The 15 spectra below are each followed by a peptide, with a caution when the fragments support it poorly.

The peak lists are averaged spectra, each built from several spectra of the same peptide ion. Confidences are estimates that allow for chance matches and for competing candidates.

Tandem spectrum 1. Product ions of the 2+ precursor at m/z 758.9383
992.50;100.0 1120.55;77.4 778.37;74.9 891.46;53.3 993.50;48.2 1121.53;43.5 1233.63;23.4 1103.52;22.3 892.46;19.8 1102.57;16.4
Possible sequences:
  GLLLQTLTSSVASAR (prob. 90%)
Chemical formula: C65H117N19O22 | Matched intensity: 100% | Bonds covered: 5 of 14
Annotation: y8 778.37, y9 891.46, y10 992.50, y11 1120.55, y12 1233.63, y11-H2O 1102.57, y11-NH3 1103.52, y9+i 892.46, y10+i 993.50, y11+i 1121.53

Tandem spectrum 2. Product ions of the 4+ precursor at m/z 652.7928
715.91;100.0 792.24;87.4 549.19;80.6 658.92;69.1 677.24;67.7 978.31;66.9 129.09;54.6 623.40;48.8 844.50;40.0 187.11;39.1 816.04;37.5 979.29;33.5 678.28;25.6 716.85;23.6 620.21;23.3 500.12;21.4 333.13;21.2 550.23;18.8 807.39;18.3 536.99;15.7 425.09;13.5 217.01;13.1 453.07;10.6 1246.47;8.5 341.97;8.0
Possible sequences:
  GKKEEKEDTEAANEAGEDGASEEGK (prob. 90%)
Chemical formula: C103H166N30O49 | Matched intensity: 83% | Bonds covered: 10 of 24
Annotation: y3 333.13, y5 549.19, y6 620.21, y7 677.24, y8 792.24, y10 978.31, b11^2 623.40, b12^2 658.92, b13^2 715.91, b15^2 816.04, b16^2 844.50, y1-H2O 129.09, b4-H2O 425.09, y5+i 550.23, y7+i 678.28, y10+i 979.29

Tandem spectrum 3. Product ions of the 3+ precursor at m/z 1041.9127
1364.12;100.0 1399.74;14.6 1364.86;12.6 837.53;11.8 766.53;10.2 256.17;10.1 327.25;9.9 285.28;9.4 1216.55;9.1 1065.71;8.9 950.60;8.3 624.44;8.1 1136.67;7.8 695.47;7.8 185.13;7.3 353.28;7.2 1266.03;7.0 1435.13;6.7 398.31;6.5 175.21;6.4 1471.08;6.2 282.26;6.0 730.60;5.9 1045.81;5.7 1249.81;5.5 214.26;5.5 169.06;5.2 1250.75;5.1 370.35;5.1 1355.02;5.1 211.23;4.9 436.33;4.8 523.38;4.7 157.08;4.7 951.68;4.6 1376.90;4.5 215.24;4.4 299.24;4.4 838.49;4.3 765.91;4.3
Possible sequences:
  LAAAAPVVVLERPLMELTLADLAAATSGFGR (prob. 99%)
Chemical formula: C140H235N37O41S | Matched intensity: 77% | Bonds covered: 17 of 30
Annotation: y1 175.21, y4 436.33, y5 523.38, y6 624.44, y7 695.47, y9 837.53, y10 950.60, y11 1065.71, y12 1136.67, y13 1249.81, y20^2 1045.81, y23^2 1216.55, y24^2 1266.03, y26^2 1364.12, y27^2 1399.74, y28^2 1435.13, b2 185.13, b3 256.17, b4 327.25, b5 398.31, y2-H2O 214.26, y26-H2O^2 1355.02, a5 370.35, y8 or b15^2 766.53, y9+i 838.49, y10+i 951.68

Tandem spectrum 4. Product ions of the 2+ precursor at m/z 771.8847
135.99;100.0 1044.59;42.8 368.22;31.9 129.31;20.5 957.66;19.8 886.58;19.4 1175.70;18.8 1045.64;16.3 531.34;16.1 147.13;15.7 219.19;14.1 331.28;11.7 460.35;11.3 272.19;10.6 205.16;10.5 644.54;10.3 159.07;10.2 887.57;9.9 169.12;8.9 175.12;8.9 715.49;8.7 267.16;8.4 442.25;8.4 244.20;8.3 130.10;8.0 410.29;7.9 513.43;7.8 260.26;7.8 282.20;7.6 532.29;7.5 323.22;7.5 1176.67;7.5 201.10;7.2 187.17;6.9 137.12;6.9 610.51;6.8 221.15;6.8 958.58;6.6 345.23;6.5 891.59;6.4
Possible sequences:
  FGYMSANGAIAEAIK (prob. 99%)
Chemical formula: C69H107N17O21S | Matched intensity: 71% | Bonds covered: 12 of 14
Annotation: y1 147.13, y2 260.26, y3 331.28, y4 460.35, y5 531.34, y6 644.54, y7 715.49, y9 886.58, y10 957.66, y11 1044.59, y12 1175.70, b2 205.16, b3 368.22, y4-H2O 442.25, y5-H2O 513.43, b2-H2O 187.17, imm. Y 135.99, y5+i 532.29, y9+i 887.57, y10+i 958.58, y11+i 1045.64, y12+i 1176.67

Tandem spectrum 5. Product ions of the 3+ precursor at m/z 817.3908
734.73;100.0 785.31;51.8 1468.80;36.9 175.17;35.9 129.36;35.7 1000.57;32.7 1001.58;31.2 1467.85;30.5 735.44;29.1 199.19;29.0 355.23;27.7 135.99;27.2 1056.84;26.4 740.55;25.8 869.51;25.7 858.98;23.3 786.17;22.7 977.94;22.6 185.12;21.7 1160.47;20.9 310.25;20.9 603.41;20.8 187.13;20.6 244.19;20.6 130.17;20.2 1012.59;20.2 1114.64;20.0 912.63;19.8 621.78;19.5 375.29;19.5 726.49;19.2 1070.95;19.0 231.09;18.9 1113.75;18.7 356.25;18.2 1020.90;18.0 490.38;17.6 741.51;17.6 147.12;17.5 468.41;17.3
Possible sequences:
  GVSM[+15.9949]TELFTPEQ[+0.9840]IMEHIDSLR (prob. 99%)
Chemical formula: C105H168N26O37S2 | Matched intensity: 47% | Bonds covered: 13 of 20
Annotation: y1 175.17, y3 375.29, y4 490.38, y5 603.41, y6 740.55, y7 869.51, y8 1000.57, y9 1113.75, y10^2 621.78, y12 1468.80, y12^2 734.73, y13^2 785.31, y14^2 858.98, b3 244.19, a2 129.36

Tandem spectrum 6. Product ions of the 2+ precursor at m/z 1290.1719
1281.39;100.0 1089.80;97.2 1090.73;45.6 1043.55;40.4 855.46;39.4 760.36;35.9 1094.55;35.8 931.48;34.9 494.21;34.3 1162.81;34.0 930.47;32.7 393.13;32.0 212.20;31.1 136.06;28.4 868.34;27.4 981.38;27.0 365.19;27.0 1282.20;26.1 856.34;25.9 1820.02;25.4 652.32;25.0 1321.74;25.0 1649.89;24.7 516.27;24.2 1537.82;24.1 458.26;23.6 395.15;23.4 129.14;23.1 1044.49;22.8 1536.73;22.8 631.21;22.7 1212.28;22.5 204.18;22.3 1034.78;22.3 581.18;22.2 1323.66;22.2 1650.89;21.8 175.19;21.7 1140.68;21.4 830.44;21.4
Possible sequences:
  GVVHTHEGILSQVQILSEAWGYR (prob. 99%)
Chemical formula: C116H179N33O34 | Matched intensity: 65% | Bonds covered: 16 of 22
Annotation: y1 175.19, y3 395.15, y4 581.18, y5 652.32, y7 868.34, y8 981.38, y9 1094.55, y11 1321.74, y13 1536.73, y14 1649.89, y16 1820.02, y20^2 1162.81, y21^2 1212.28, b4 393.13, b5 494.21, b6 631.21, b7 760.36, b9 930.47, b10 1043.55, y18-H2O^2 1034.78, a2 129.14, a4 365.19, parent-H2O^2 1281.39, imm. Y 136.06, b10+i 1044.49, y13+i 1537.82, y14+i 1650.89

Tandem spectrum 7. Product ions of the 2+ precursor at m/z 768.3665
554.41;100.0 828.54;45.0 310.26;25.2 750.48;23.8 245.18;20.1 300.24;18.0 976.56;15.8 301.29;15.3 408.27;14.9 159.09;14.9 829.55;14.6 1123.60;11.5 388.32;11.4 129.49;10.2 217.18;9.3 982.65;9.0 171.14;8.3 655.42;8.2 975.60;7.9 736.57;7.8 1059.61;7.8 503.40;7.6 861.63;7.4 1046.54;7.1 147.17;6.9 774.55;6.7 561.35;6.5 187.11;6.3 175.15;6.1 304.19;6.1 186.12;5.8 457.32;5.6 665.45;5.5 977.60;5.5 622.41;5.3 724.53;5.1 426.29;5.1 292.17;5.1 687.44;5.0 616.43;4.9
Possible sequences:
  IGEIM[+15.9949]DSSAIDSPGK (prob. 99%)
Chemical formula: C63H106N16O26S | Matched intensity: 27% | Bonds covered: 12 of 14
Annotation: y1 147.17, y3 301.29, y4 388.32, y5 503.40, y6 616.43, y7 687.44, y8 774.55, y9 861.63, y10 976.56, y11 1123.60, b2 171.14, b3 300.24, y2-H2O 186.12, y2-NH3 187.11, y10+i 977.60

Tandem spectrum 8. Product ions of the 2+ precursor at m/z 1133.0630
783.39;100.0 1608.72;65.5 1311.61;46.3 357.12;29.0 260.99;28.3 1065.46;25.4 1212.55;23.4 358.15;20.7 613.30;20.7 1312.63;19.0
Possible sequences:
  KTAALATPFNFDEVDSQWPK (prob. 60%)
Annotation: y13 1608.72

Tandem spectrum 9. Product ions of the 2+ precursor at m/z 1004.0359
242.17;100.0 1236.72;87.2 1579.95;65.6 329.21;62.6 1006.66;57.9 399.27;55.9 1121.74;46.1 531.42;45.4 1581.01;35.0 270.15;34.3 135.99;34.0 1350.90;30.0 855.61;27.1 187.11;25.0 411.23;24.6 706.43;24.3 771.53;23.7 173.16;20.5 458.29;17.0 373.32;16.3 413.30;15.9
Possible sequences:
  IQSVTELDDGSALFITVAK (prob. 90%)
Chemical formula: C89H147N21O31 | Matched intensity: 65% | Bonds covered: 7 of 18
Annotation: y5 531.42, y10 1006.66, y11 1121.74, y12 1236.72, y15 1579.95, b2 242.17, b3 329.21, b7 771.53, b4-NH3 411.23, y15+i 1581.01

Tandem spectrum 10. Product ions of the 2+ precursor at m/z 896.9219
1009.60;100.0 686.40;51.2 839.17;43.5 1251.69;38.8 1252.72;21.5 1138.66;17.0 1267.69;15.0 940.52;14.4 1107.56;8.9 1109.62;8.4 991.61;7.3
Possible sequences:
  KVAEEEPS[+79.9663]EKAAPAEK (prob. 90%)
Chemical formula: C73H122N19O31P | Matched intensity: 80% | Bonds covered: 1 of 15 | Source protein: Histone H2B.5 (P54348) | Organism: Zea mays
Annotation: y10 1107.56, b6 686.40, y10-H3PO4 1009.60, y11-H3PO4 1138.66, y12-H3PO4 1267.69, b10-H3PO4 1109.62, b12-H3PO4 1251.69, b12-H3PO4+i 1252.72

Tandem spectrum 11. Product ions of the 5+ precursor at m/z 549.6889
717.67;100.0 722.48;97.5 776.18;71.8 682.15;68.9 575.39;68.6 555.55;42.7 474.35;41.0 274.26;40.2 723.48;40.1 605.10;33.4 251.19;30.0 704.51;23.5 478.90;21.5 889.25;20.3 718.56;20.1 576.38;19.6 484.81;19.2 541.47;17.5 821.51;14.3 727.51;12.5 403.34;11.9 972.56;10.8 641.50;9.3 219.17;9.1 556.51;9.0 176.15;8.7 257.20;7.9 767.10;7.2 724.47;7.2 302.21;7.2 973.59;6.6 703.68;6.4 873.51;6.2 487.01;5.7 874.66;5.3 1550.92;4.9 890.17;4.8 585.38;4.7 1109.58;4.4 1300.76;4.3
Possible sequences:
  HLIADGHEVHVATAVPEFVFTAEVR (prob. 99%)
Chemical formula: C125H190N34O36 | Matched intensity: 79% | Bonds covered: 13 of 24
Annotation: y2 274.26, y3 403.34, y4 474.35, y5 575.39, y6 722.48, y7 821.51, b2 251.19, b8 873.51, b9 972.56, b9^2 487.01, b10 1109.58, b10^2 555.55, b11^2 605.10, b15 1550.92, b15^2 776.18, b17^2 889.25, y2-NH3 257.20, y6-H2O 704.51, b14-H2O^2 717.67, b14-H2O^3 478.90, b15-H2O^2 767.10, y8^2 or b14^3 484.81, y5+i 576.38, y6+i 723.48, b9+i 973.59

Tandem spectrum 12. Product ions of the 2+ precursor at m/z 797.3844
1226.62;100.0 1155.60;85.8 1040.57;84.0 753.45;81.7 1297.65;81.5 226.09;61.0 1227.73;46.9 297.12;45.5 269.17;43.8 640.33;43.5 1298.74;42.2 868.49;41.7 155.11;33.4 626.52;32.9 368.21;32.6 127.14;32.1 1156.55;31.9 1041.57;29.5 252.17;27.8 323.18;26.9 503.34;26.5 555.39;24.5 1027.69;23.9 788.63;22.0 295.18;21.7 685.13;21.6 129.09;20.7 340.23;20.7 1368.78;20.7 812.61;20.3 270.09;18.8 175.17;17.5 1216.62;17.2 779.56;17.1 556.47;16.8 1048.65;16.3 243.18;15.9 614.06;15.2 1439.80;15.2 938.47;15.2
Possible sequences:
  GPAAAADGDDLHNTLR (prob. 99%)
Chemical formula: C65H104N22O25 | Matched intensity: 77% | Bonds covered: 11 of 15
Annotation: y1 175.17, y4 503.34, y5 640.33, y6 753.45, y7 868.49, y9 1040.57, y10 1155.60, y11 1226.62, y11^2 614.06, y12 1297.65, y13 1368.78, y13^2 685.13, y14 1439.80, b2 155.11, b3 226.09, b4 297.12, b5 368.21, a2 127.14, a4 269.17, a5 340.23, parent-H2O^2 788.63, y9+i 1041.57, y10+i 1156.55, y11+i 1227.73, y12+i 1298.74

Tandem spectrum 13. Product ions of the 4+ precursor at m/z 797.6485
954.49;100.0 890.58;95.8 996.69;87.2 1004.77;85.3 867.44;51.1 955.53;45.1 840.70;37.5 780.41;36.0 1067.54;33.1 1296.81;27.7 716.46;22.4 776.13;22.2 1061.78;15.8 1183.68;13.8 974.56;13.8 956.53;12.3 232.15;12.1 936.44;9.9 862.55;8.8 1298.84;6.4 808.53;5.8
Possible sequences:
  IRAETIAAEDILHDMGAISIISSDSQAM[+15.9949]GR (prob. 90%)
Chemical formula: C132H223N39O48S2 | Matched intensity: 56% | Bonds covered: 9 of 29
Annotation: y2 232.15, y7 780.41, y8 867.44, y9 954.49, y10 1067.54, b11 1183.68, b12 1296.81, b15^2 840.70, b19^2 1004.77, y9-H2O 936.44, b8-H2O 808.53

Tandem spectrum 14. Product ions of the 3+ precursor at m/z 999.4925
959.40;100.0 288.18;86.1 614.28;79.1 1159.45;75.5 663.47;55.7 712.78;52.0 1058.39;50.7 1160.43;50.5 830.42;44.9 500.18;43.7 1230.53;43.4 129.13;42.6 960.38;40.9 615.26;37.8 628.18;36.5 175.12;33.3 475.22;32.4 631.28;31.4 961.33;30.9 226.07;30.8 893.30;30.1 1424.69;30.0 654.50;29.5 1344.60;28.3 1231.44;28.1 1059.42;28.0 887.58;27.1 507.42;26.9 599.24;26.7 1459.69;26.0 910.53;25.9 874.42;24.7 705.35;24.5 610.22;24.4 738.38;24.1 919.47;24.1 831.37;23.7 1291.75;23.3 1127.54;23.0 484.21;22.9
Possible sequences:
  KPTEGPQQM[+15.9949]IQAVLN[+0.9840]NATVETDNPDLR (prob. 75%)
  KPTEGPQQM[+15.9949]IQAVLNN[+0.9840]ATVETDNPDLR (prob. 20%)
Annotation for the leading candidate: y1 175.12, y2 288.18, y4 500.18, y5 614.28, y7 830.42, y8 959.40, y9 1058.39, y10 1159.45, y11 1230.53, y12 1344.60, y13 1459.69, b2 226.07, b6 610.22, b7 738.38, b9^2 507.42, b11^2 628.18, b12^2 663.47, b13 1424.69, b13^2 712.78, b17^2 919.47, b12-H2O^2 654.50, b17-H2O^2 910.53, y5+i 615.26, y7+i 831.37, y8+i 960.38, y9+i 1059.42, y10+i 1160.43, y11+i 1231.44

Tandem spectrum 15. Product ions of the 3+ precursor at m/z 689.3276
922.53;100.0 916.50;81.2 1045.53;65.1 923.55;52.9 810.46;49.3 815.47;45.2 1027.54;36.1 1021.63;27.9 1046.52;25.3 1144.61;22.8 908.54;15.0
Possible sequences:
  IQNHNMALVETEGSYTMK (prob. 60%)
Annotation: y7 815.47, y8 916.50, y9 1045.53, y10 1144.61, b8 922.53, b9 1021.63, b8+i 923.55, y9+i 1046.52

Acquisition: The sample was prepared from Zea mays. Frag. method: HCD. Low-resolution MS/MS; allow 0.5 m/z on fragment masses.